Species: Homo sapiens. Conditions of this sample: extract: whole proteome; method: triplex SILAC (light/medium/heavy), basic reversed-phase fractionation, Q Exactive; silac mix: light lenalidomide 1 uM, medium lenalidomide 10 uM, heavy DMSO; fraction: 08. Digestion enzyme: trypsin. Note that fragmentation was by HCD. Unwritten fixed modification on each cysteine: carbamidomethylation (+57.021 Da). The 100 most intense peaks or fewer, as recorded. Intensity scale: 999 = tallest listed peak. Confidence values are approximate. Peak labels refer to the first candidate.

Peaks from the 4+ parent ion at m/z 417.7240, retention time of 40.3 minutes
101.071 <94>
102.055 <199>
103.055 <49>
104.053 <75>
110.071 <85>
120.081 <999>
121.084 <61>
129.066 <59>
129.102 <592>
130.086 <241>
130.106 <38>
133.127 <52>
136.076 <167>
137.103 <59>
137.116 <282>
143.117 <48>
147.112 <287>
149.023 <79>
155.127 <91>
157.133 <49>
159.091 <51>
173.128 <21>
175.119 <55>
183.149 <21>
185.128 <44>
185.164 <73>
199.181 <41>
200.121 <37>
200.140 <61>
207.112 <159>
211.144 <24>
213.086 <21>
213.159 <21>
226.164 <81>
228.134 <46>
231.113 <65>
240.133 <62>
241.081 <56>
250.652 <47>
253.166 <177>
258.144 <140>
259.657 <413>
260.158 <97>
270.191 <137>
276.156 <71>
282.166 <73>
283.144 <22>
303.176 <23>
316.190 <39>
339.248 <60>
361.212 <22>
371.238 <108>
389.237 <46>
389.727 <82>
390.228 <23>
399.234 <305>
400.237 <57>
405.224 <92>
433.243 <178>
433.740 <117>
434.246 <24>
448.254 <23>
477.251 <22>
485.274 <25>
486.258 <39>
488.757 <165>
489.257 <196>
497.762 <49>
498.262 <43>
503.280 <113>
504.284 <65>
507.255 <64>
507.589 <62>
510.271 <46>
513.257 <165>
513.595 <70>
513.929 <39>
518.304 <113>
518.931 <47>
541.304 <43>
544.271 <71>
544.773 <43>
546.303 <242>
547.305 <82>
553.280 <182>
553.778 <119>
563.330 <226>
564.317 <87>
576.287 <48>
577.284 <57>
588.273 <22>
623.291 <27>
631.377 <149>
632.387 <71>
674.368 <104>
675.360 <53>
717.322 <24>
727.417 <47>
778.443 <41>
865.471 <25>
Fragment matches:
101.071  imm Q
102.055  imm E
120.081  imm F
121.084  imm F 13C
129.102  y1-H2O
130.086  y1-NH3
130.106  y1-H2O 13C
147.112  y1
200.121  b3++
200.140  NI-CO internal
228.134  NI internal
253.166  b2-NH3
258.144  y2-H2O
270.191  b2
276.156  y2
316.190  y5++
371.238  a3
389.237  y3
389.727  y6++
390.228  y6++ 13C
399.234  b3
400.237  b3 13C
433.243  y7++
433.740  y7++ 13C
434.246  y7++ 13C2
485.274  y4-H2O
486.258  y4-NH3
488.757  y8-H2O++
489.257  y8-NH3++
497.762  y8++
498.262  y8++ 13C
503.280  y4
504.284  y4 13C
518.304  a4
518.931  y12+++
546.303  b4
547.305  b4 13C
553.280  y9-NH3++
553.778  y9-NH3++ 13C
631.377  y5
674.368  b5
778.443  y6
865.471  y7
Hits: {"LREFQESFKNIEK": "confident, 99%"}
Monoisotopic mass: 1666.8679 Da
Precursor error: -0.6 ppm
Bonds covered: 12 of 12
Protein match: Microtubule-actin cross-linking factor 1, isoforms 1/2/3/4/5 (MACF1, Q9UPN3)
Location: 5017-5029